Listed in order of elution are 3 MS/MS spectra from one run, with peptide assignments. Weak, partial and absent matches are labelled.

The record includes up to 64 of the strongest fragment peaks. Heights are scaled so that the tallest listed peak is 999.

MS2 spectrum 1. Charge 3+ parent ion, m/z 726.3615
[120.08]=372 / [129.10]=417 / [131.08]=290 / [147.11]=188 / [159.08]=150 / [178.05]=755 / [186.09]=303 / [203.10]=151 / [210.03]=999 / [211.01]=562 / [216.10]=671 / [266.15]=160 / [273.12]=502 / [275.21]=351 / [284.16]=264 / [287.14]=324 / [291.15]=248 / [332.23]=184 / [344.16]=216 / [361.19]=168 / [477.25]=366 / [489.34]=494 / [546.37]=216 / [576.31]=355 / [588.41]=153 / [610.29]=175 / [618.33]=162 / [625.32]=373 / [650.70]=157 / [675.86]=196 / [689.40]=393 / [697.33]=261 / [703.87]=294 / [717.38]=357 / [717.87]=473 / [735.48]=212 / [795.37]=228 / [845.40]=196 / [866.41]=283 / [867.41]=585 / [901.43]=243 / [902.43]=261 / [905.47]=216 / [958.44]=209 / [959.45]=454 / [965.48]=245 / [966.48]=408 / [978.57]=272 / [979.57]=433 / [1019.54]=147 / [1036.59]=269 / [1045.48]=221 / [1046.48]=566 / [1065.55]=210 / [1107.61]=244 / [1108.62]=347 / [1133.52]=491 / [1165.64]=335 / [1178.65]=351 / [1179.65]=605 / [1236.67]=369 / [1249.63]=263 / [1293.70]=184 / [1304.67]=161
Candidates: {"[Carbamidomethyl]-TEELNKEVASNSELVQSSR": "very low"}
Ions assigned: 131.08 -> a1+ | 159.08 -> b1+ | 477.25 -> y4+ | 576.31 -> y5+ | 689.40 -> y6+ | 901.43 -> b7+ | 902.43 -> b7+ isotope | 905.47 -> y8+

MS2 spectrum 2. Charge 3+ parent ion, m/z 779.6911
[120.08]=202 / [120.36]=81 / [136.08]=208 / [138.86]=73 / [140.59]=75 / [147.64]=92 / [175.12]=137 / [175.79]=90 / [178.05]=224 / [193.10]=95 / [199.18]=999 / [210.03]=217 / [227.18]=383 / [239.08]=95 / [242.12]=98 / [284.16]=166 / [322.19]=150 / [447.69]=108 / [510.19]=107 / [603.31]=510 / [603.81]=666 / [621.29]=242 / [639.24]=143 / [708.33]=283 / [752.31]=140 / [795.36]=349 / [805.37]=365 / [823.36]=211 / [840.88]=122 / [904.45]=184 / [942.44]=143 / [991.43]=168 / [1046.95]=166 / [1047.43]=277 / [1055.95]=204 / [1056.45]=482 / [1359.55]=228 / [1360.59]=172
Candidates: {"LLEGEDAHLS[Formyl]SSQFSSGSQSSR": "very low", "LLEGEDAHLSS[Formyl]SQFSSGSQSSR": "very low", "LLEGEDAHLSSS[Formyl]QFSSGSQSSR": "very low"}
Ions assigned under the best match: 120.08 -> imm F | 175.12 -> y1+ | 199.18 -> a2+ | 227.18 -> b2+ | 621.29 -> y6+ | 708.33 -> y7+ | 795.36 -> y8+ | 805.37 -> y15++ | 840.88 -> y16++ | 942.44 -> y9+ | 991.43 -> y19++ | 1046.95 -> y20-H2O++ | 1047.43 -> y20-NH3++ | 1055.95 -> y20++ | 1056.45 -> y20++ isotope | 1359.55 -> y13+

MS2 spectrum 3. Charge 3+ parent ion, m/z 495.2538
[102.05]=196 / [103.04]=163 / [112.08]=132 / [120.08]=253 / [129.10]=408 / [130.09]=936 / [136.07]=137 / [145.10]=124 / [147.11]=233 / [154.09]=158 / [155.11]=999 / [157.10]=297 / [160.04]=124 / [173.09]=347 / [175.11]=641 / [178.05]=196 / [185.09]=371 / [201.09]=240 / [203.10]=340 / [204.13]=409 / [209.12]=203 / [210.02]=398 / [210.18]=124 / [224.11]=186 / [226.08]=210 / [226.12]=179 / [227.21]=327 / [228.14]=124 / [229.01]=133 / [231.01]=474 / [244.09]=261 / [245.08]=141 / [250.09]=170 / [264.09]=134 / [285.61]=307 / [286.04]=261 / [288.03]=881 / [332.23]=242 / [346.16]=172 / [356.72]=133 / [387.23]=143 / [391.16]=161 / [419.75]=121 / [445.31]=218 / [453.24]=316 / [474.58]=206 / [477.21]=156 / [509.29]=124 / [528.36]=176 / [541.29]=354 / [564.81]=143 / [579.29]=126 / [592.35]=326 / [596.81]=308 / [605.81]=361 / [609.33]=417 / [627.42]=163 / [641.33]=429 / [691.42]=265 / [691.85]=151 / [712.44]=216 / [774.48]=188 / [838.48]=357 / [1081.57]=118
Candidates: {"TTAENEFVM[Oxidation]LK[Carbamidomethyl]K": "moderate"}
Ions assigned: 102.05 -> imm E | 120.08 -> imm F | 129.10 -> y1-H2O+ | 130.09 -> y1-NH3+ | 147.11 -> y1+ | 175.11 -> a2+ | 185.09 -> b2-H2O+ | 203.10 -> b2+ | 332.23 -> y2+ | 391.16 -> internal-NEF | 419.75 -> y6++ | 445.31 -> y3+ | 509.29 -> y8-CH4SO++ | 541.29 -> y8++ | 592.35 -> y4+ | 596.81 -> y9-H2O++ | 605.81 -> y9++ | 609.33 -> y10-CH4SO++ | 627.42 -> y5-CH4SO+ | 641.33 -> y10++ | 691.42 -> y5+ | 691.85 -> y11++ | 774.48 -> y6-CH4SO+ | 838.48 -> y6+ | 1081.57 -> y8+

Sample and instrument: This sample is of Mus musculus origin. Experimental condition: material: keratinocytes; genotype: Cre-inducible TurboID-MAP3K1 transgenic. The proteins had been digested by trypsin. Data were collected with HCD fragmentation on Orbitrap Eclipse.